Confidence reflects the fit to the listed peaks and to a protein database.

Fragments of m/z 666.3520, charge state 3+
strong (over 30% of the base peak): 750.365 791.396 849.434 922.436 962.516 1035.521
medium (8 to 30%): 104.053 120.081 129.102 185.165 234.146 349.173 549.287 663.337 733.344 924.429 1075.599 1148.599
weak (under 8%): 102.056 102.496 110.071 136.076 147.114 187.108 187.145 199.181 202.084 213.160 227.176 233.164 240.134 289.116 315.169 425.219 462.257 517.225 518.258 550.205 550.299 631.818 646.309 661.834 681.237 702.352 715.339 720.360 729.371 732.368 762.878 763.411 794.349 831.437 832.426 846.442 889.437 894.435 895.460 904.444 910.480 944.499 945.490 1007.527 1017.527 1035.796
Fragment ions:
y1 +K: 147.114
y2 +S: 234.146
y3 +D: 349.173
y4 +L: 462.257
y5 +S: 549.287
y6 +N: 663.337
y7 +S: 750.365
y8 +V: 849.434
y8²⁺: 425.219
y9 +L: 962.516
y10 +I: 1075.599
b6: 720.360
b7 +A: 791.396
b8 +M: 922.436
b9 +I: 1035.521
b10 +L: 1148.599
y1-H2O: 129.102
y6-NH3: 646.309
y7-NH3: 733.344
y9-H2O: 944.499
y9-NH3: 945.490
b6-H2O: 702.352
a8: 894.435
a9: 1007.527
LV-CO internal: 185.165
VS internal: 187.108
IL-CO internal: 199.181
SN internal: 202.084
LV internal: 213.160
IL internal: 227.176
SNS internal: 289.116
NSL internal: 315.169
immonium E: 102.056
immonium M: 104.053
immonium F: 120.081
Assignment: KLSFEDAMILVSNSLDSK (prob. 99%)
Modifications: none; Elemental formula: C87H145N21O30S; Error: +7.7 ppm; Cleavages seen: 12 of 17; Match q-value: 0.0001; From protein: Type II secretion system protein GspF domain-containing protein (MMP0038, Q6M179); Residues: 136-153; Observed mass: 1996.034 Da; Order taken from the database: K1-D6

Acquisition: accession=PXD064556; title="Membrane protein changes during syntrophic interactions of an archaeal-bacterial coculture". Species listed for the study: Nitratidesulfovibrio vulgaris str. Hildenborough and Methanococcus maripaludis S2. Proteins were proteolysed with trypsin. Instrument: Orbitrap Exploris 480, HCD.